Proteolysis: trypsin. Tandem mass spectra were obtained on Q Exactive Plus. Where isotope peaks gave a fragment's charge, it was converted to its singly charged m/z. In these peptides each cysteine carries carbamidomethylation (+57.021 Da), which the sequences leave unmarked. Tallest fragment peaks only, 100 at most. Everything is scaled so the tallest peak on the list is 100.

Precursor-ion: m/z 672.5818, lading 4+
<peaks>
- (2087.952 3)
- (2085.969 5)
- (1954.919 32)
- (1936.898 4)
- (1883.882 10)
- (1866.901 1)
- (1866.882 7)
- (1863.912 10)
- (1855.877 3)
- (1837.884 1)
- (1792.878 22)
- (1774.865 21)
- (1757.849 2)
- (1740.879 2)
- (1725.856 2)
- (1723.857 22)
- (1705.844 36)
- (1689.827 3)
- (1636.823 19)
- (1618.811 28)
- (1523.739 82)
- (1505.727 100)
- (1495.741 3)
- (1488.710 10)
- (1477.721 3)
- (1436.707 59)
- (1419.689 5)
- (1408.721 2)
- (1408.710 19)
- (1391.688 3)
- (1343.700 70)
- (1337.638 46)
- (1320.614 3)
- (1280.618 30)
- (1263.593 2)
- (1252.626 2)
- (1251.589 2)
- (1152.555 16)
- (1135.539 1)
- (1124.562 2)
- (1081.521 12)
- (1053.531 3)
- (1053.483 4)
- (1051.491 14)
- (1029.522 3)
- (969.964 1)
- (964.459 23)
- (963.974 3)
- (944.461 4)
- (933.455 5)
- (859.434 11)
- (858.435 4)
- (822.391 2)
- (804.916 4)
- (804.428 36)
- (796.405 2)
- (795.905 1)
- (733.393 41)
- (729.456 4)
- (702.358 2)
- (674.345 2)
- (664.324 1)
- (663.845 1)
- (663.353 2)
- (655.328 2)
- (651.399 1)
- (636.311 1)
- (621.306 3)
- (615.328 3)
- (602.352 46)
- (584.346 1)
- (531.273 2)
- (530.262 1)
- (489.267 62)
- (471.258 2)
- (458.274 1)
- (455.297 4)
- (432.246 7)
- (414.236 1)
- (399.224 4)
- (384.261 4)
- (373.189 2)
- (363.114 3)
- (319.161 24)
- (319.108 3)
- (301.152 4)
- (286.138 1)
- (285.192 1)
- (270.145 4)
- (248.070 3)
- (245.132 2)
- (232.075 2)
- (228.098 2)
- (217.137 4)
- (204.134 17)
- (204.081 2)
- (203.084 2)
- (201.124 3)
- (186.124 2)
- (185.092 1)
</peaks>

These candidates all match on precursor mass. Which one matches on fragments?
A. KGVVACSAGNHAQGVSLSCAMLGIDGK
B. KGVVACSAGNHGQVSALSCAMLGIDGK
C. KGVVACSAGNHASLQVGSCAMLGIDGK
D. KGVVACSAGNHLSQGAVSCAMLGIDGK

A fits best.

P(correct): 99%
Fragment assignments:
m/z 204.13: y2+
m/z 319.16: y3+
m/z 432.25: y4+
m/z 489.27: y5+
m/z 602.35: y6+
m/z 733.39: y7+
m/z 804.43: y8+
m/z 964.46: y9+
m/z 1051.49: y10+
m/z 186.12: b2+
m/z 285.19: b3+
m/z 384.26: b4+
m/z 455.30: b5+
m/z 615.33: b6+
m/z 702.36: b7+
m/z 944.46: b10+
m/z 1081.52: b11+
m/z 1152.56: b12+
m/z 1280.62: b13+
m/z 1337.64: b14+
m/z 1436.71: b15+
m/z 1523.74: b16+
m/z 1636.82: b17+
m/z 1723.86: b18+
m/z 1883.88: b19+
m/z 1954.92: b20+
m/z 2085.97: b21+
m/z 301.15: y3-H2O+
m/z 414.24: y4-H2O+
m/z 471.26: y5-H2O+
m/z 584.35: y6-H2O+
m/z 1725.86: y17-H2O+
m/z 1135.54: b12-NH3+
m/z 1263.59: b13-NH3+
m/z 1320.61: b14-NH3+
m/z 1419.69: b15-NH3+
m/z 1505.73: b16-H2O+
m/z 1618.81: b17-H2O+
m/z 1705.84: b18-H2O+
m/z 1936.90: b20-H2O+
m/z 1053.53: a11+
m/z 1124.56: a12+
m/z 1252.63: a13+
m/z 1408.71: a15+
m/z 1495.74: a16+
m/z 201.12: internal-SL
m/z 203.08: internal-AM
m/z 204.08: internal-AC-CO
m/z 217.14: internal-ML-CO
m/z 232.08: internal-AC
m/z 245.13: internal-ML
m/z 248.07: internal-CS
m/z 286.14: internal-GID
m/z 319.11: internal-ACS
m/z 363.11: internal-CAM
m/z 373.19: internal-AMLG
m/z 399.22: internal-LGID